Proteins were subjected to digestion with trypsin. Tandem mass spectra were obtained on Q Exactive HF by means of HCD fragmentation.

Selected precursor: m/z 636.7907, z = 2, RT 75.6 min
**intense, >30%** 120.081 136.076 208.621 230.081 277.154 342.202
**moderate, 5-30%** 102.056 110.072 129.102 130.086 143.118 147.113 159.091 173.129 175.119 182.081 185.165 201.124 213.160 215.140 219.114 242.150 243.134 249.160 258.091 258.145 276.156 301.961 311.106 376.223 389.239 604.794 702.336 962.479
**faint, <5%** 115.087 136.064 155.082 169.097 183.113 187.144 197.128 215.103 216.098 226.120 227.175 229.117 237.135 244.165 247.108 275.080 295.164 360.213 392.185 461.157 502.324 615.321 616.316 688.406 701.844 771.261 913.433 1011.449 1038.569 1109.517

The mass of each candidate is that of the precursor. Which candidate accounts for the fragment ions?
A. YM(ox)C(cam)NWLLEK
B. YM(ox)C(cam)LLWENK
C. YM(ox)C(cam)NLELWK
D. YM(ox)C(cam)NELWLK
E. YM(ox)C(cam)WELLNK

Choice A (YM(ox)C(cam)NWLLEK).

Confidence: high, 99%
Peak identities: immonium Y 136.076, y7 962.479, y1 147.113, y1-H2O 129.102, y3 389.239, y2-H2O 258.145, y2 276.156, y1-NH3 130.086, immonium E 102.056, b2 311.106, immonium W 159.091, parent-CH4SO^2+ 604.794, y4 502.324, b2-CH4SO 247.108, y5 688.406, y8 1109.517, b5 771.261